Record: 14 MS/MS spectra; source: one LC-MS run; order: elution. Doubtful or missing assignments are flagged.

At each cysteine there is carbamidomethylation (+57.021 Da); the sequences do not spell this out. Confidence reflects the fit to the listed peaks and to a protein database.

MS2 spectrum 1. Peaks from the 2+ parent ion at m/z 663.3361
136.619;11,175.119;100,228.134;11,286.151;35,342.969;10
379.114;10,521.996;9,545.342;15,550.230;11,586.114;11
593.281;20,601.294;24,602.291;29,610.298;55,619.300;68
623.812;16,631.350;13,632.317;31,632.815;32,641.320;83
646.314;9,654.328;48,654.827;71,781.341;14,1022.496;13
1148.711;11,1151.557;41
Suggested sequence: no peptide assigned
Observed mass: 1324.658 Da

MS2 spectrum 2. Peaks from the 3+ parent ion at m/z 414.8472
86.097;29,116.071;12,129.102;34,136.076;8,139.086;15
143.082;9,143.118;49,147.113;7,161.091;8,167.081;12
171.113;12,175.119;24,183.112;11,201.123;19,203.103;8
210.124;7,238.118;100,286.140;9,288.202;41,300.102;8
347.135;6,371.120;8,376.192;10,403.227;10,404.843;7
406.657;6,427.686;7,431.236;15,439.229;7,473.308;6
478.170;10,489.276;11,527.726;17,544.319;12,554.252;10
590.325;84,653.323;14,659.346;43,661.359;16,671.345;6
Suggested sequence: STAEAENVDIR with a calcium ion in place of two protons (+37.947 Da); the site is not settled, probable, 90%
Protein: Translation initiation factor IF-2 (infB, A0ABM5LWF1) | Protein's organism: Bacillus atrophaeus | Observed mass: 1241.520 Da
Ions assigned: 86.097 [imm. L/I], 161.091 [a2], 175.119 [y1], 288.202 [y2], 403.227 [y3], 427.686 [y7^2+], 527.726 [y9^2+]

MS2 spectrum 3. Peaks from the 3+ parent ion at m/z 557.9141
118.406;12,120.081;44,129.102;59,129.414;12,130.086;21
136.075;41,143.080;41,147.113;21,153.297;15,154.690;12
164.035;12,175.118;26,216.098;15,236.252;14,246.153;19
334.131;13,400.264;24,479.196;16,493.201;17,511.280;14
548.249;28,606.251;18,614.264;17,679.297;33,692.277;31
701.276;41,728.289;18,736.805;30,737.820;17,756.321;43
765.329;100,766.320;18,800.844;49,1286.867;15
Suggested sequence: AAGDLLDEEHHGLEK with a calcium ion in place of two protons (+37.947 Da) (unlocalised), uncertain, 40%
Observed mass: 1670.720 Da
Ions assigned: 129.102 [y1-H2O], 130.086 [y1-NH3], 143.080 [b2], 147.113 [y1], 679.297 [y11^2+], 728.289 [y12-NH3^2+], 736.805 [y12^2+], 756.321 [y13-H2O^2+], 765.329 [y13^2+], 800.844 [y14^2+]

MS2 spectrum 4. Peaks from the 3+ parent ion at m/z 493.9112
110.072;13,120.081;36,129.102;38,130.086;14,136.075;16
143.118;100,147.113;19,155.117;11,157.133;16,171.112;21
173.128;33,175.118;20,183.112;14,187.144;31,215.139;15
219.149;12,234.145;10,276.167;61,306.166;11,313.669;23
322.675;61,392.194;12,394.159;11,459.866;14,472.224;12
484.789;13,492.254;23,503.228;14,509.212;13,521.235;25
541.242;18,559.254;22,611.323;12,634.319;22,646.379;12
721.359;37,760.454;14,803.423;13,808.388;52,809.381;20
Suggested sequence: M[Oxidation]KD[Dehydrated]VSISSLENMK, favoured, 80% or M[Oxidation]KDVS[Dehydrated]ISSLENMK, outside chance, 10%
Localization is not certain.
Protein: Transcription termination factor Rho (rho, A0ABM5M231) | Protein's organism: Bacillus atrophaeus | Observed mass: 1478.712 Da
Ions assigned under the best match: 129.102 [y1-H2O], 130.086 [y1-NH3], 147.113 [y1], 392.194 [y3], 472.224 [b4], 503.228 [y4-H2O], 521.235 [y4], 541.242 [b5-H2O], 559.254 [b5], 634.319 [y5], 721.359 [y6], 808.388 [y7]

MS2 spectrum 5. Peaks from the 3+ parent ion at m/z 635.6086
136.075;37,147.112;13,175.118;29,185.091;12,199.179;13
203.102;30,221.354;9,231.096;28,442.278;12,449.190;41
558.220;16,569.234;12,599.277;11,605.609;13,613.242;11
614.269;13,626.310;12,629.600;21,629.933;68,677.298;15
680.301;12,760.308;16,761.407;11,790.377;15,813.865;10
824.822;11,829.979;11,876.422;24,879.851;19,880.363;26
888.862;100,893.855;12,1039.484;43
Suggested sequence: KGAEAEYAAADIIDCGGR with a calcium ion in place of two protons (+37.947 Da) (unlocalised), uncertain, 40%
Observed mass: 1903.804 Da
Ions assigned: 136.075 [imm. Y], 175.118 [y1], 185.091 [b4-NH3^2+], 449.190 [y4], 558.220 [b11^2+], 629.600 [p-H2O^3+], 629.933 [p-NH3^3+], 677.298 [y6], 760.308 [y14^2+], 790.377 [y7], 824.822 [y15^2+], 879.851 [y17-H2O^2+], 880.363 [y17-NH3^2+], 888.862 [y17^2+]

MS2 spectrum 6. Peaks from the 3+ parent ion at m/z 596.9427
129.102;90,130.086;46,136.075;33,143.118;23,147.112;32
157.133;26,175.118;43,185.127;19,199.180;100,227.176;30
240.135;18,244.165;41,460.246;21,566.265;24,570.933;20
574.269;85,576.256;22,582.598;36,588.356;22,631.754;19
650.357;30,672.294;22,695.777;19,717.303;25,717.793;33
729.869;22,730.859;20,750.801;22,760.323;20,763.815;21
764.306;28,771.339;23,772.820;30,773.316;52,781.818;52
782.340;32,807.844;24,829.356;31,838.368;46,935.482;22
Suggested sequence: LLEHETFVSGEFNTK plus a calcium ion in place of two protons (+37.947 Da), site not determined, uncertain, 40%
Observed mass: 1787.806 Da
Ions assigned: 129.102 [y1-H2O], 130.086 [y1-NH3], 147.112 [y1], 199.180 [a2], 227.176 [b2], 576.256 [b10^2+], 717.303 [y12^2+], 771.339 [b13^2+], 772.820 [y13-H2O^2+], 773.316 [y13-NH3^2+], 781.818 [y13^2+], 829.356 [y14-H2O^2+], 838.368 [y14^2+]

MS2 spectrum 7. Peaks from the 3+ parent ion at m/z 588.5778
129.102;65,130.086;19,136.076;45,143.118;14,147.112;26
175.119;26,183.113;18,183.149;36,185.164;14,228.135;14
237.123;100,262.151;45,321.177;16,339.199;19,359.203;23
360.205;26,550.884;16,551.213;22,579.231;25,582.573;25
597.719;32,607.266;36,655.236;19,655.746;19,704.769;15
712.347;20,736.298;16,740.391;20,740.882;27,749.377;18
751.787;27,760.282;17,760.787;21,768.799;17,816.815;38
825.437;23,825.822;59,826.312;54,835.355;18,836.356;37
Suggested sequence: INQVDAWYESEESR plus a calcium ion in place of two protons (+37.947 Da), site not determined, probable, 90%
Protein: Menaquinol:cytochrome c oxidoreductase (Iron-sulfur subunit) (BATR1942_09150, A0ABM5LY30) | Protein's organism: Bacillus atrophaeus | Observed mass: 1762.712 Da
Ions assigned: 136.076 [imm. Y], 175.119 [y1], 228.135 [b2], 262.151 [y2], 550.884 [y13^3+], 582.573 [p-H2O^3+], 597.719 [y9^2+], 607.266 [y5], 655.236 [y10^2+], 704.769 [y11^2+], 760.282 [y12-NH3^2+], 760.787 [y12-NH3^2+ 13C], 768.799 [y12^2+], 816.815 [y13-H2O^2+], 825.822 [y13^2+]

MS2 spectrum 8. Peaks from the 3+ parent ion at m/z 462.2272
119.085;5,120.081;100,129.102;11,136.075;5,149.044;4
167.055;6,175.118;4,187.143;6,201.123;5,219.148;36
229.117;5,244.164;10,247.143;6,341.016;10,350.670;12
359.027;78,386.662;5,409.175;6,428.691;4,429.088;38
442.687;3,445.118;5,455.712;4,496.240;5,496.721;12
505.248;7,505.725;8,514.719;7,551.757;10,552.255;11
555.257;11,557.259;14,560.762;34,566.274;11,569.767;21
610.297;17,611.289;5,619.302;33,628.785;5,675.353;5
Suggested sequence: none found
Observed mass: 1383.660 Da

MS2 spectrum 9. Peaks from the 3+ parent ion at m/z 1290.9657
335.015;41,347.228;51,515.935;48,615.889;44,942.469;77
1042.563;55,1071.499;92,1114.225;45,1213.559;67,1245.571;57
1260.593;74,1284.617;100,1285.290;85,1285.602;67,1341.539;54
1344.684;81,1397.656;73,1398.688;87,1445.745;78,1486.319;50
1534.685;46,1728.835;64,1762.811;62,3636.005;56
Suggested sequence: SRYGLIHDVFGVTPADQNIEASTHGQSVSYEYISK via the M+2 peak, uncertain, 50%
Observed mass: 3869.875 Da (M+2 peak)
Ions assigned: 347.228 [y3], 942.469 [b8], 1260.593 [y11], 1284.617 [p-NH3^3+], 1344.684 [b12], 1397.656 [y12], 1445.745 [b13], 1728.835 [b16]

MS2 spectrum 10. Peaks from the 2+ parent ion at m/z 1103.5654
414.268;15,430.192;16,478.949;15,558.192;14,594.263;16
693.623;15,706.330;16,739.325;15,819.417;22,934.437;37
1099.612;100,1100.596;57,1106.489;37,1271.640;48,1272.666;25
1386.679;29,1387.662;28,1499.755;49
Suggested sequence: KDGEYILDGDPTEGALLTAAR via the M+1 peak, probable, 90%
Protein: P-type calcium transport ATPase (BATR1942_05620, A0ABN3ZBE9) | Protein's organism: Bacillus atrophaeus | Observed mass: 2205.116 Da (M+1 peak) | Order taken from the database: K1-E4, Y5-I6, G9-D10, P11-R21
Ions assigned: 430.192 [b4], 706.330 [b6], 819.417 [b7], 934.437 [b8], 1099.612 [y11], 1106.489 [b10], 1271.640 [y13], 1386.679 [y14], 1499.755 [y15]

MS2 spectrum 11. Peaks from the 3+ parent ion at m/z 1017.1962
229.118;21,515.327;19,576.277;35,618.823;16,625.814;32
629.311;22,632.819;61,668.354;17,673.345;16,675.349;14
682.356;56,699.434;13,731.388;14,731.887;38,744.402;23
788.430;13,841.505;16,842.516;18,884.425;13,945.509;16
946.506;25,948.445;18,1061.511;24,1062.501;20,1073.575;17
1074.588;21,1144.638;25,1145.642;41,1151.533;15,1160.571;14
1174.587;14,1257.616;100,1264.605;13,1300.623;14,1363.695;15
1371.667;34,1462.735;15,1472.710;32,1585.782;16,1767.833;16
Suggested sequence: DIVKHSPDCVIVVLTNPVDAMTYAVYK via the M+2 peak, probable, 90%
Protein: Malate dehydrogenase (mdh, A0ABM5M028) | Protein's organism: Bacillus atrophaeus | Observed mass: 3048.567 Da (M+2 peak) | Order taken from the database: D1-I2, V3-V10, D19-M21, T22-K27
Ions assigned: 229.118 [b2], 576.277 [b10^2+], 629.311 [y11^2+], 632.819 [b11^2+], 673.345 [b12-H2O^2+], 682.356 [b12^2+], 731.887 [b13^2+], 744.402 [y6], 788.430 [b14^2+], 1061.511 [y9], 1151.533 [b10], 1160.571 [y10], 1257.616 [y11], 1363.695 [b12], 1371.667 [y12], 1472.710 [y13], 1585.782 [y14]

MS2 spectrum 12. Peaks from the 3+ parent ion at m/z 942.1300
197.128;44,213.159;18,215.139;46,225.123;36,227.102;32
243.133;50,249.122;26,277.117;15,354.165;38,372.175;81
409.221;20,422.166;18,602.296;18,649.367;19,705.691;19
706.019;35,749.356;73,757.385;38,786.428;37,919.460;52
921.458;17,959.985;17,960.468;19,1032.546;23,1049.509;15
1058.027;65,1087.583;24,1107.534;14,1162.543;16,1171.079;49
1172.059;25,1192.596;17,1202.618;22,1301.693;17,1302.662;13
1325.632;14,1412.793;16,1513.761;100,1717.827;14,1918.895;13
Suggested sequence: EFYAVEQFN[Deamidated]EIKEYIGLPQDAYR via the M+1 peak, uncertain, 40% or EFYAVEQFNEIKEYIGLPQDAYR via the M+2 peak, outside chance, 35% or EFYAVEQ[Deamidated]FNEIKEYIGLPQDAYR via the M+1 peak, outside chance, 10%
The extra dalton could be deamidation or an isotope peak.
Protein: Integral inner membrane protein (BATR1942_04420, A0ABN3ZAM6) | Protein's organism: Bacillus atrophaeus | Observed mass: 2823.368 Da (M+1 peak)
Ions assigned under the best match: 249.122 [a2], 277.117 [b2], 409.221 [y3], 422.166 [b3-H2O], 749.356 [y6], 919.460 [y8], 1032.546 [y9], 1107.534 [y18^2+], 1192.596 [y20^2+]

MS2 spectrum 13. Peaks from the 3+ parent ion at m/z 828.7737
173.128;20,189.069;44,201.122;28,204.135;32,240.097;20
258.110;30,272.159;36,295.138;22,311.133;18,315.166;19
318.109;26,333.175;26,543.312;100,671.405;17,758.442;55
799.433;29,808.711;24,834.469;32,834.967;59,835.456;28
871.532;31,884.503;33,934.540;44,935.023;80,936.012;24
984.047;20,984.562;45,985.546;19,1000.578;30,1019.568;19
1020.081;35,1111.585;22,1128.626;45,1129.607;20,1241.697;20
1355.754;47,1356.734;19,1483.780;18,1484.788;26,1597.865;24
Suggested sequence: GMEQAVTVAIQN[Deamidated]LQEISKPIEGK, uncertain, 60% or GMEQAVTVAIQ[Deamidated]NLQEISKPIEGK, outside chance, 35%
Localization is not certain.
Protein: Chaperonin GroEL (groEL, A0ABM5LTA9) | Protein's organism: Bacillus atrophaeus | Observed mass: 2483.299 Da
Ions assigned under the best match: 173.128 [int VT-CO], 189.069 [b2], 201.122 [int VT], 204.135 [y2], 240.097 [int EQ-H2O], 258.110 [int EQ], 272.159 [y5^2+], 315.166 [y3-H2O], 318.109 [b3], 333.175 [y3], 543.312 [y5], 671.405 [y6], 758.442 [y7], 799.433 [y14^2+], 834.967 [y15^2+], 871.532 [y8], 884.503 [y16^2+], 935.023 [y17^2+], 984.562 [y18^2+], 1000.578 [y9], 1020.081 [y19^2+], 1111.585 [y10-NH3], 1128.626 [y10], 1241.697 [y11], 1356.734 [y12], 1484.788 [y13], 1597.865 [y14]

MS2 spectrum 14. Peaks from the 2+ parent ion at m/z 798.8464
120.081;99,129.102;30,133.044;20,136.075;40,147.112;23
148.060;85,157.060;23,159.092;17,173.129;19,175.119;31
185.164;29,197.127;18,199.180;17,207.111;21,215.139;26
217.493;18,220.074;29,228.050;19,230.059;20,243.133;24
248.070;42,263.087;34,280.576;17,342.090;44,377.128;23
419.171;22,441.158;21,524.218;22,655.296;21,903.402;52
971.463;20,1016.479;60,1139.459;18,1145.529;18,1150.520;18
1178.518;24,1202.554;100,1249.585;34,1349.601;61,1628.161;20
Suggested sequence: CSFGELTFTLVGDE + a sodium ion in place of a proton (+21.982 Da) (site open), probable, 90%
Protein: (3R)-hydroxymyristoyl-ACP dehydratase (fabZ, A0ABM5LTM0) | Protein's organism: Bacillus atrophaeus | Observed mass: 1595.678 Da
Ions assigned: 120.081 [imm. F], 133.044 [a1], 148.060 [y1], 197.127 [int LT-H2O], 215.139 [int LT], 220.074 [a2], 230.059 [b2-H2O], 243.133 [int EL], 248.070 [b2], 342.090 [y3], 377.128 [b3-H2O], 441.158 [y4], 655.296 [y6], 903.402 [y8], 1016.479 [y9], 1145.529 [y10], 1202.554 [y11], 1349.601 [y12]

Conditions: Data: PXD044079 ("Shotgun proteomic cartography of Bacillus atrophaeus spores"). The specimen is from Bacillus atrophaeus ATCC 9372. Sample conditions: strain: ATCC 9372; material: spores; extract: SDS-PAGE single band, trypsin digest. The protease used was trypsin. The mass spectrometer was Q Exactive HF.